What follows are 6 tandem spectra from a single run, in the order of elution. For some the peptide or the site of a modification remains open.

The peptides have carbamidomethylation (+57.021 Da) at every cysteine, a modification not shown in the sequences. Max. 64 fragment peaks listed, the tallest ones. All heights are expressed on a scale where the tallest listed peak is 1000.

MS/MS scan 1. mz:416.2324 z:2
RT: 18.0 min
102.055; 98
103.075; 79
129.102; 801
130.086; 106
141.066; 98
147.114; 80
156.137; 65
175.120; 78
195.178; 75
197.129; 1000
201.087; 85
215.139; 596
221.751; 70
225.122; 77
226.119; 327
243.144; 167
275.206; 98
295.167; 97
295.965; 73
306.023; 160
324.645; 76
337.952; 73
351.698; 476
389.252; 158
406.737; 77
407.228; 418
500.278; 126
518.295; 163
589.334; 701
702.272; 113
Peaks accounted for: 102.055 a1, 129.102 y1-H2O, 130.086 y1-NH3, 147.114 y1, 201.087 int. AE, 215.139 a2, 225.122 b2-H2O, 243.144 int. NK, 275.206 y2, 295.167 y5 2+, 389.252 y3, 407.228 prec-H2O 2+, 500.278 y4-H2O, 518.295 y4, 589.334 y5
Suggested sequence: ELAENKK
Confidence in the match: fairly high
Alternatives: n/a
Protein: Microtubule-actin cross-linking factor 1, isoforms 1/2/3/4/5 (MACF1, Q9UPN3)
Protein positions: 3744-3750
Precursor neutral mass: 830.450 Da
Stretches of unproven order: E1-L2

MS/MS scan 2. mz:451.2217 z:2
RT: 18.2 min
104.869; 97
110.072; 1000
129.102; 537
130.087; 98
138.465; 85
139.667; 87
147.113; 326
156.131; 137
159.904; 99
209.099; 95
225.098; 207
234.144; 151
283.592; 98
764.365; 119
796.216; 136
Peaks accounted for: 110.072 imm(H), 129.102 y1-H2O, 130.087 y1-NH3, 147.113 y1, 225.098 b2, 234.144 y2, 764.365 y7
Suggested sequence: HSQDLSSK
Confidence in the match: fairly high
Alternatives: n/a
Protein: E3 ubiquitin-protein ligase RNF213 (RNF213, Q63HN8)
Protein positions: 1182-1189
Precursor neutral mass: 900.429 Da
Stretches of unproven order: Q3-S6

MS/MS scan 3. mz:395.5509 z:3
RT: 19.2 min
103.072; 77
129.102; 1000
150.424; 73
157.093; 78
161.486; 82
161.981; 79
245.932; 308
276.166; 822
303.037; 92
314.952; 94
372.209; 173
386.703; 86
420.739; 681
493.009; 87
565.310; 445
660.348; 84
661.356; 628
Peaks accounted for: nothing assigned
Suggested sequence: unknown
Precursor neutral mass: 1183.631 Da

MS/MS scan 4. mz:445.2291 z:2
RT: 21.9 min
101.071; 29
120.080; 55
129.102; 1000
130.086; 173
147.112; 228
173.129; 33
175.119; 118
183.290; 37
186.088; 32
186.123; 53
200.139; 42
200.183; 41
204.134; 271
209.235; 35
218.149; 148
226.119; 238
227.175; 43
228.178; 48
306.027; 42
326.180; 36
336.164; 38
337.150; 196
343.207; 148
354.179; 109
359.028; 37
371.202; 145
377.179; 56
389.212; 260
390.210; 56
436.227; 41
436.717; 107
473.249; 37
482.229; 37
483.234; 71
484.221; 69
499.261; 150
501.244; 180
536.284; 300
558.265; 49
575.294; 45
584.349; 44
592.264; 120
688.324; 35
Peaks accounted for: 101.071 imm(Q), 120.080 imm(F), 129.102 y1-H2O, 130.086 y1-NH3, 147.112 y1, 186.088 int. GQ, 186.123 y2-H2O, 204.134 y2, 326.180 a3, 336.164 b3-H2O, 337.150 b3-NH3, 354.179 b3, 389.212 y4, 436.227 prec-H2O 2+, 436.717 prec-NH3 2+, 473.249 a4, 483.234 b4-H2O, 484.221 b4-NH3, 501.244 b4, 536.284 y5, 558.265 b5
Suggested sequence: [Gln->pyro-Glu]-QNKFGQGK
Confidence in the match: fairly high
Alternatives: n/a
Protein: Low-density lipoprotein receptor-related protein 2 (LRP2, P98164)
Protein positions: 4297-4304
Precursor neutral mass: 888.444 Da
Stretches of unproven order: Q1-K3
Probably mixed in: RVDQLKSDQSR (3+, m/z 444.57): 175.119 y1, 371.202 b3, 390.210 y3, 499.261 b4, 592.264 y5

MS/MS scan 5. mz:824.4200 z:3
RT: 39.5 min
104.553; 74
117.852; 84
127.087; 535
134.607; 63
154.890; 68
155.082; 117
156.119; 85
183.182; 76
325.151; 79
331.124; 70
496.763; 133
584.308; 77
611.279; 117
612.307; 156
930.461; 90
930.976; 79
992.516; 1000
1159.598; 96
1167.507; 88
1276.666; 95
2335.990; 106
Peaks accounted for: nothing assigned
Suggested sequence: no confident match
Precursor neutral mass: 2470.238 Da

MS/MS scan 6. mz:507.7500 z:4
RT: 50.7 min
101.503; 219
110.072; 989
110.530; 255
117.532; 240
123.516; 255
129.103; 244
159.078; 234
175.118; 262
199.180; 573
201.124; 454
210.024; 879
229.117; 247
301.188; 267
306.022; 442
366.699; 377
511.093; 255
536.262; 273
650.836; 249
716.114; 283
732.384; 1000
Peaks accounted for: nothing assigned
Suggested sequence: not identified
Precursor neutral mass: 2026.971 Da

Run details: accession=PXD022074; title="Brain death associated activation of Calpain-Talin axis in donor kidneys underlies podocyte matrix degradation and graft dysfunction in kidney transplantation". Sampled organism(s): Homo sapiens. Digestion protease: trypsin. Which instrument? Q Exactive HF.